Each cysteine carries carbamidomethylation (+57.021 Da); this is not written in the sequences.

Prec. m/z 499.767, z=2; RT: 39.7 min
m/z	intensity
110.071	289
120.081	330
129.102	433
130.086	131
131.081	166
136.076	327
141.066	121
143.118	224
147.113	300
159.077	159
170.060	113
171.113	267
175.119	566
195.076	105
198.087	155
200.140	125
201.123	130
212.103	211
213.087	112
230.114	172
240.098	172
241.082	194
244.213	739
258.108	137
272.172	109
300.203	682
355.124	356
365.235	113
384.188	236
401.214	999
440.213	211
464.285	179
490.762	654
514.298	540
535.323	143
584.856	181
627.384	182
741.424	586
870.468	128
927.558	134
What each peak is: 175.119 = y1; 401.214 = y3; 514.298 = y4; 627.384 = y5; 741.424 = y6; 870.468 = y7; 258.108 = b2; 384.188 = y3-NH3; 240.098 = b2-H2O; 241.082 = b2-NH3; 355.124 = b3-NH3; 230.114 = a2; 490.762 = precursor-H2O²⁺
Interpretation: QENIIPER
Estimated probability: 99%
Modified residues: none
Theoretical neutral mass: 997.5193 Da
Intensity explained: 44%
Backbone bonds with an ion: 6 of 7
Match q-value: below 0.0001
Organism: Entamoeba histolytica
Residues the ladder does not order: P6-E7

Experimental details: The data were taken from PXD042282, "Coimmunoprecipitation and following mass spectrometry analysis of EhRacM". Biological source: Entamoeba histolytica HM-1:IMSS. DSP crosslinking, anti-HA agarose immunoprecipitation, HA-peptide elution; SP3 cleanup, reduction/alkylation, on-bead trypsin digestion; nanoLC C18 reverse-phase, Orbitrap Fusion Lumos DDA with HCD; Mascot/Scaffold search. Recorded for this sample: strain: HM-1:IMSS; material: trophozoites; genotype: HA-EhRacM overexpression; treatment: DSP crosslinking; medium: BIS medium; extract: anti-HA co-immunoprecipitation eluate. The peptides result from digestion with trypsin. The data come from Orbitrap Fusion Lumos.